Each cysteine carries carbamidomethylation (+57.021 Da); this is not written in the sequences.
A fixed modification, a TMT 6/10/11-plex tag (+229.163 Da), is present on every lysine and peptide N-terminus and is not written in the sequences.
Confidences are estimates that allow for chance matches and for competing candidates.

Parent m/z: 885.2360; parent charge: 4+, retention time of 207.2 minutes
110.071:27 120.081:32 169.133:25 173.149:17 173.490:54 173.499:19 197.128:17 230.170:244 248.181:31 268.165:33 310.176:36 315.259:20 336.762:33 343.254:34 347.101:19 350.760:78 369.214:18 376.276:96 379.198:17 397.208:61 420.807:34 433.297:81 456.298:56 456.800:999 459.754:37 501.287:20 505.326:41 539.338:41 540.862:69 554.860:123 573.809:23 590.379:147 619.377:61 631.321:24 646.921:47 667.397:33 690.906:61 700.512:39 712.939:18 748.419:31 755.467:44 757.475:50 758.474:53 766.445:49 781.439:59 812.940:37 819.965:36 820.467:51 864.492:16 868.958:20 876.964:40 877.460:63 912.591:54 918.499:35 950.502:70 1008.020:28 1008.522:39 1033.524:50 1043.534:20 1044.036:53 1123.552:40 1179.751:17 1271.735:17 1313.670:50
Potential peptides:
* LKPDPVALCADFQEDEQKFWGK - 0.99
Elemental formula: C151[13C]16H257N33[15N]4O44S
Cleavages seen: 18 of 21
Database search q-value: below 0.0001
Neutral mass: 3536.915 Da
Labelled peaks:
110.071 27 unknown
120.081 32 imm(F)
169.133 25 internal PV-CO
173.149 17 unknown
173.490 54 unknown
173.499 19 unknown
197.128 17 internal PV
230.170 244 cleaved tag
248.181 31 unknown
268.165 33 internal PVA
310.176 36 unknown
315.259 20 a1
336.762 33 unknown
343.254 34 b1
347.101 19 internal CAD
350.760 78 b2^2+
369.214 18 unknown
376.276 96 y1
379.198 17 unknown
397.208 61 unknown
420.807 34 unknown
433.297 81 y2
456.298 56 unknown
456.800 999 b4^2+
459.754 37 unknown
501.287 20 unknown
505.326 41 b5^2+
539.338 41 unknown
540.862 69 unknown
554.860 123 b6^2+
573.809 23 unknown
590.379 147 b7^2+
619.377 61 y3
631.321 24 unknown
646.921 47 b8^2+
667.397 33 internal KPDP
690.906 61 y7^2+
700.512 39 b2
712.939 18 unknown
748.419 31 y8^2+
755.467 44 unknown
757.475 50 unknown
758.474 53 unknown
766.445 49 y4
781.439 59 unknown
812.940 37 y9^2+
819.965 36 b11^2+
820.467 51 b11^2+ isotope
864.492 16 unknown
868.958 20 unknown
876.964 40 y10^2+
877.460 63 y10^2+ isotope
912.591 54 b4
918.499 35 unknown
950.502 70 y11^2+
1008.020 28 y12^2+
1008.522 39 y12^2+ isotope
1033.524 50 unknown
1043.534 20 y13^2+
1044.036 53 unknown
1123.552 40 y14^2+
1179.751 17 b7
1271.735 17 unknown
1313.670 50 y18^2+

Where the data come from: Material from Sus scrofa domesticus was analysed. Sample details: strain: Large White; material: myocardial tissue. Enzyme used for proteolysis: trypsin. Mass spectrometer: Orbitrap Fusion. Fragmentation method: HCD.